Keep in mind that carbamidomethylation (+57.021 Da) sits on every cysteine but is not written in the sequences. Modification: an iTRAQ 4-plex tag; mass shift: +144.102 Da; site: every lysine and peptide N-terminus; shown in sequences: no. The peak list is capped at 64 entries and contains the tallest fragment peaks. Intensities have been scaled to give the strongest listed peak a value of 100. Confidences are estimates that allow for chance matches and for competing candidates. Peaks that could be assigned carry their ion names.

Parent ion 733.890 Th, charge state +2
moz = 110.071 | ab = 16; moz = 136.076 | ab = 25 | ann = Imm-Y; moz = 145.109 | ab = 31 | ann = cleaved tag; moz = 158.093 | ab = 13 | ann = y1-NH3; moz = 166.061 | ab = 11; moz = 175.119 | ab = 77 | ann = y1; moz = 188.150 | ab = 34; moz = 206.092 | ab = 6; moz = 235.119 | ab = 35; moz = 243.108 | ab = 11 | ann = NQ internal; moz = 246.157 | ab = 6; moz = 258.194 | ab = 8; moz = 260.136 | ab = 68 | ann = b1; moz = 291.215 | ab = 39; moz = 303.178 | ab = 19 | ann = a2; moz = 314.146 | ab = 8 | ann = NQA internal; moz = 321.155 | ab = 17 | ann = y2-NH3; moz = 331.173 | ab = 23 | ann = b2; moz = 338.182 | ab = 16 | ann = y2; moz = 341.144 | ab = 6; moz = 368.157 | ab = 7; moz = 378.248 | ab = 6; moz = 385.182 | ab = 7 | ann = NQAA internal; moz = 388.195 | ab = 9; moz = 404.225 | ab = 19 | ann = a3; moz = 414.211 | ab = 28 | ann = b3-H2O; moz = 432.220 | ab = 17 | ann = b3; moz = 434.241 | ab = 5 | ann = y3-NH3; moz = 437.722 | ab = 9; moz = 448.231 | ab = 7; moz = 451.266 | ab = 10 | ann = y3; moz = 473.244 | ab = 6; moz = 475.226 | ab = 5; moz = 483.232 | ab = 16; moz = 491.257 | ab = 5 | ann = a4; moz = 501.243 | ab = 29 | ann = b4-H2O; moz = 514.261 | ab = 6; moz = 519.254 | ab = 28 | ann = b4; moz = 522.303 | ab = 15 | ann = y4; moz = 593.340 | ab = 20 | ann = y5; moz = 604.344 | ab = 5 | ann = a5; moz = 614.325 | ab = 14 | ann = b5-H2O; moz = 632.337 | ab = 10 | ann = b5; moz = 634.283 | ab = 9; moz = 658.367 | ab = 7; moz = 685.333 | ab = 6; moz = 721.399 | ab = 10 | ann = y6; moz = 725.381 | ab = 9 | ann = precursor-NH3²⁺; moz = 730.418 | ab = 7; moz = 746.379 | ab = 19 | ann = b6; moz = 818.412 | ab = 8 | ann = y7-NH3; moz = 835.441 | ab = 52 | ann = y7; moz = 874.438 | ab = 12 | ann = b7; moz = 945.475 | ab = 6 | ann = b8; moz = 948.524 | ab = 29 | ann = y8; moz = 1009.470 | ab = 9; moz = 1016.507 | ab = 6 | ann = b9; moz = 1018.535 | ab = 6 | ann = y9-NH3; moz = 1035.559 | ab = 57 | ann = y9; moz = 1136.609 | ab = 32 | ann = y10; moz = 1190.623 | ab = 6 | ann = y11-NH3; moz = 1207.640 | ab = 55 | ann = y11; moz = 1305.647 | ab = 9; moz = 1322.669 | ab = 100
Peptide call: DATSLNQAALYR
Conf.: very high, 99%
Calculated mass: 1465.7647 Da
Share of listed intensity explained: 69%
Cleavages seen: 11 of 11
Protein: Peroxisomal multifunctional enzyme type 2 (Hsd17b4, P51660)
Protein's organism: Mus musculus
Observed mass: 1465.765 Da

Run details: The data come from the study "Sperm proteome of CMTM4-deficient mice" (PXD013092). Sample origin: Mus musculus. Digestion was done with trypsin. What were the spectra measured on? Q Exactive.